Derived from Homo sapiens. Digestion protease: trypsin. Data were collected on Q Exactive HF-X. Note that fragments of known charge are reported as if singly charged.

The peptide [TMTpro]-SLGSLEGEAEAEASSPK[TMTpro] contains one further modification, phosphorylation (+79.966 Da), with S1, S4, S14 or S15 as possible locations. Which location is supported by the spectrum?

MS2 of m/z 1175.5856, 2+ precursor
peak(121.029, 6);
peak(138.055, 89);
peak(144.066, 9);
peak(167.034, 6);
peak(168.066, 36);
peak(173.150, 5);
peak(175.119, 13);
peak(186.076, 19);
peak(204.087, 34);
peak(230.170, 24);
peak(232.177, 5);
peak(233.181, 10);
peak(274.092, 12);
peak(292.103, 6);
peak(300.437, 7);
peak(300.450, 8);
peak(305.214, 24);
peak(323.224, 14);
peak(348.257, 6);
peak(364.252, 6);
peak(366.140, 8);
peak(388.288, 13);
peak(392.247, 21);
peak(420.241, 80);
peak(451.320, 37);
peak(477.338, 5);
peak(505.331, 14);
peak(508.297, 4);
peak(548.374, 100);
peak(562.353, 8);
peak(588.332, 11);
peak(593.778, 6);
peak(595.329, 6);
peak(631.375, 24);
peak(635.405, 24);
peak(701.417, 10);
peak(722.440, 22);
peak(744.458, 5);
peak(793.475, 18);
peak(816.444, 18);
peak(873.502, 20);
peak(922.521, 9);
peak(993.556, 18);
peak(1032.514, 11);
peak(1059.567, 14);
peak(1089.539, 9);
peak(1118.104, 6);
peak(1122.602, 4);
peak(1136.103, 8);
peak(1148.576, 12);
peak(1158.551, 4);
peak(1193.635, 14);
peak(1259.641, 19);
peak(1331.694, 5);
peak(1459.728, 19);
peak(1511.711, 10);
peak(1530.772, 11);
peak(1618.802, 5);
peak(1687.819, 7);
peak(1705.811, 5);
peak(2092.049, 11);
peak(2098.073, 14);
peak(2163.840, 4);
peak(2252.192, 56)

Checked against b1 at 392.247, b2 at 505.331 and b3 at 562.353: S4 fits, no fit for S1. A modification at S4 accounts for y4 at 722.440, y5 at 793.475 and y7 at 993.556, whereas one at S14 does not. With the modification on S4 there is a fit to y3 at 635.405, y4 at 722.440 and y5 at 793.475; with it on S15 there is not. The residue carrying it is S4: [TMTpro]-SLGS[Phospho]LEGEAEAEASSPK[TMTpro].

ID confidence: secure, 99%
Fragment annotation: {"y1": 451.320, "y2": 548.374, "y3": 635.405, "y4": 722.440, "y5": 793.475, "y6": 922.521, "y7": 993.556, "y8": 1122.602, "y9": 1193.635, "b1": 392.247, "b2": 505.331, "b3": 562.353, "b4-H3PO4": 631.375, "b5-H3PO4": 744.458, "b6-H3PO4": 873.502, "b8-H3PO4": 1059.567, "b10-H3PO4": 1259.641, "b12-H3PO4": 1459.728, "b13-H3PO4": 1530.772, "a1": 364.252, "a2": 477.338, "tag ion": 305.214}